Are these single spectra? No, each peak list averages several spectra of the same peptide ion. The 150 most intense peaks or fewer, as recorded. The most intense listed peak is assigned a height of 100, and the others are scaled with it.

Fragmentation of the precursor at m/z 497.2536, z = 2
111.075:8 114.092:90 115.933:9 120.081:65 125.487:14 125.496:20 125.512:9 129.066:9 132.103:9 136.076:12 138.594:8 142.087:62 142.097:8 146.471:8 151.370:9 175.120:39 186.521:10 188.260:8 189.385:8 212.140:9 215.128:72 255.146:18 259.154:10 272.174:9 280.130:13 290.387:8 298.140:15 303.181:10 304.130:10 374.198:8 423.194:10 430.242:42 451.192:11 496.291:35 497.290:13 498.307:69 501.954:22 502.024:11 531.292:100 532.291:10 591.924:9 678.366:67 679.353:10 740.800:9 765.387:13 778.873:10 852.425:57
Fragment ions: 531.292 [y5] | 114.092 [a1] | 678.366 [y6] | 120.081 [imm F] | 142.087 [b1] | 852.425 [y8] | 430.242 [y4] | 175.120 [y1] | 255.146 [y2-NH3] | 298.140 [b3-H2O] | 765.387 [y7] | 423.194 [int. SSFT] | 532.291 [y5 13C] | 272.174 [y2] | 374.198 [y7-H2O++]
Putative IDs:
* [Acetyl]-VSSFTSAPR 0.99
Modified residues: acetylation on the N-terminus
Calculated mass: 992.4927 Da
Organism: Escherichia coli
Stretches of unproven order: S6-A7

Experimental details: The sample was obtained from Escherichia coli. The fragments were produced by HCD.